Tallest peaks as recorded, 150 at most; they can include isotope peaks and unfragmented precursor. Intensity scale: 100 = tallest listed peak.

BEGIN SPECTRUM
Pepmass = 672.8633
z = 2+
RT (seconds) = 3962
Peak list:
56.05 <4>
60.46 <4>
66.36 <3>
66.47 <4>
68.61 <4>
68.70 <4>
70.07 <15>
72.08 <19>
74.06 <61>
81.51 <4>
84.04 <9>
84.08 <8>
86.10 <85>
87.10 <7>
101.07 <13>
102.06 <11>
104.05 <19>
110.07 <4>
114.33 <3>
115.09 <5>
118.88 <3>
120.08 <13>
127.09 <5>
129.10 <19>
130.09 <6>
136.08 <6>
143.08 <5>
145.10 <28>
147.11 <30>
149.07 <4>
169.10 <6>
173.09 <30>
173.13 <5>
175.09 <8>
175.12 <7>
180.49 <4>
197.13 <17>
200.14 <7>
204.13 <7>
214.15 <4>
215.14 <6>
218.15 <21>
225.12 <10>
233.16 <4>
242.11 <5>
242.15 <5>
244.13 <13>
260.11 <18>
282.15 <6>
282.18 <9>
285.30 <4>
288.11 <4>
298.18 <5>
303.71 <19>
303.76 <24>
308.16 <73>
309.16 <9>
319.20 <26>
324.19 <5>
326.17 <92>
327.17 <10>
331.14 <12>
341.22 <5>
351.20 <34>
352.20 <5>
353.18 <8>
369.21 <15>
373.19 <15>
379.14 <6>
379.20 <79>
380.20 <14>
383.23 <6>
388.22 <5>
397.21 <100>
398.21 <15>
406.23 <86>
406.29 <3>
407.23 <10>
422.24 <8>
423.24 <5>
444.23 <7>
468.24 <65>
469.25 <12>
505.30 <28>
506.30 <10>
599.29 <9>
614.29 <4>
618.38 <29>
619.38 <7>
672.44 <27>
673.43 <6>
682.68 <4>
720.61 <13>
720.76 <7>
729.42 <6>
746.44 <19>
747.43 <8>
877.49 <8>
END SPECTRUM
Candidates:
  (-17.03)-QITAAMQLVSTAK, firm
Monoisotopic mass: 1343.7119 Da; Intensity explained: 78%; Cleavages seen: 11 of 12; Protein: ATP synthase gamma chain (atpG, A0ABM9MW43); Position in protein: 19-31; Organism: Fructobacillus tropaeoli
Fragment annotation:
y1	147.11
y2	218.15
y3	319.20
y4	406.23
y5	505.30
y6	618.38
y7	746.44
y8	877.49
b2	225.12
b3	326.17
b4	397.21
b5	468.24
b6	599.29
y1-18	129.10
y1-17	130.09
y2-18	200.14
y4-18	388.22
y7-17	729.42
b3-18	308.16
b4-18	379.20
a1	84.04
a2	197.13
a3	298.18
a4	369.21
internal AA-28	115.09
internal AA	143.08
internal TA-28	145.10
internal TA	173.09
internal QL-28	214.15
internal IT	215.14
internal QL	242.15
internal TAA	244.13
internal MQ	260.11
internal AMQ	331.14
internal QLV	341.22
internal MQL	373.19
internal AMQL	444.23
V immonium	72.08
T immonium	74.06
K-17 immonium	84.08
L/I immonium	86.10
Q immonium	101.07
M immonium	104.05
L/I immonium 13C	87.10
b3-18 13C	309.16
b3 13C	327.17
b4-18 13C	380.20
b4 13C	398.21
y4 13C	407.23
b5 13C	469.25
y5 13C	506.30
y6 13C	619.38

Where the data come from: Sample: Fructobacillus tropaeoli. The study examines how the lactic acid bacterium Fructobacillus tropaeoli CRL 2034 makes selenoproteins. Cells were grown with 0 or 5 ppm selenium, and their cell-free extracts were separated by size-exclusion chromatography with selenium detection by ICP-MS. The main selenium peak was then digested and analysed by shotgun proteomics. Sample conditions: strain: CRL 2034; material: cell-free extract; medium: MRSf; time: 24 h growth; extract: size-exclusion chromatography selenium peak fraction, trypsin digest. Peptides were generated by digestion with trypsin. Mass spectrometer: Q Exactive HF. Fragmentation method: HCD.